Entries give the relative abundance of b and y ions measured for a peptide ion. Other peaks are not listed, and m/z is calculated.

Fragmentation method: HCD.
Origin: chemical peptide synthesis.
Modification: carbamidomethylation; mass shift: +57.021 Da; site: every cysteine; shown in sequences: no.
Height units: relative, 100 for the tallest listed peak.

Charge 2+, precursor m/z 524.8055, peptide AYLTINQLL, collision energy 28
(132.102) 100 = y1
(235.108) 57 = b2
(245.186) 52 = y2
(348.192) 26 = b3
(449.239) 31 = b4
(487.287) 19 = y4
(804.425) 56 = b7

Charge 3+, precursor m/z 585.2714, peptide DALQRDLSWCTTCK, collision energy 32
(147.113) 13 = y1
(187.071) 39 = b2
(292.661) 1 = b5^2
(300.155) 7 = b3
(307.143) 50 = y2
(335.138) 9 = y5^2
(350.175) 5 = b6^2
(406.717) 1 = b7^2
(408.191) 37 = y3
(428.178) 6 = y6^2
(450.233) 4 = b8^2
(509.239) 61 = y4
(584.315) 8 = b5
(623.288) 1 = b10^2
(663.800) 19 = y10^2
(669.269) 100 = y5
(673.812) 2 = b11^2
(699.342) 43 = b6
(727.829) 50 = y11^2
(784.371) 62 = y12^2
(812.426) 24 = b7
(819.890) 3 = y13^2
(855.349) 34 = y6
(899.458) 56 = b8
(942.381) 21 = y7
(1055.465) 2 = y8
(1085.537) 8 = b9
(1170.492) 2 = y9

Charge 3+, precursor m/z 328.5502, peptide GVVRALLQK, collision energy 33
(147.113) 100 = y1
(157.097) 53 = b2
(206.637) 3 = b4^2
(275.171) 20 = y2
(355.240) 5 = b7^2
(364.742) 10 = y6^2
(388.255) 22 = y3
(414.277) 88 = y7^2
(483.304) 17 = b5
(501.340) 4 = y4
(572.377) 11 = y5
(596.388) 9 = b6
(728.478) 3 = y6

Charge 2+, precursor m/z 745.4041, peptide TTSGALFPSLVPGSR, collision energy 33
(175.119) 4 = y1
(319.172) 1 = y3
(347.156) 1 = b4
(406.735) 4 = y8^2
(416.225) 28 = y4
(418.193) 6 = b5
(480.269) 2 = y9^2
(531.277) 4 = b6
(628.378) 2 = y6
(678.346) 3 = b7
(715.410) 4 = y7
(812.462) 100 = y8
(959.531) 38 = y9
(1072.615) 16 = y10
(1143.652) 2 = y11
(1200.674) 4 = y12
(1287.706) 6 = y13

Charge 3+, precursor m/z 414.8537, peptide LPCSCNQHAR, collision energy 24
(246.156) 8 = y2
(383.215) 10 = y3
(393.177) 11 = y6^2
(436.693) 15 = y7^2
(516.709) 66 = y8^2
(565.235) 100 = y9^2
(872.379) 9 = y7

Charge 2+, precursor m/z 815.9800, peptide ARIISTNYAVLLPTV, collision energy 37
(118.086) 1 = y1
(219.134) 35 = y2
(228.146) 2 = b2
(316.187) 100 = y3
(341.230) 2 = b3
(378.722) 6 = b7^2
(429.271) 7 = y4
(454.314) 5 = b4
(460.253) 20 = b8^2
(495.772) 12 = b9^2
(541.346) 2 = b5
(545.306) 2 = b10^2
(642.393) 2 = b6
(756.436) 30 = b7
(757.440) 6 = b14^2
(919.500) 18 = b8
(990.537) 53 = b9
(1089.605) 58 = b10
(1090.614) 19 = y10
(1202.689) 46 = b11
(1315.773) 27 = b12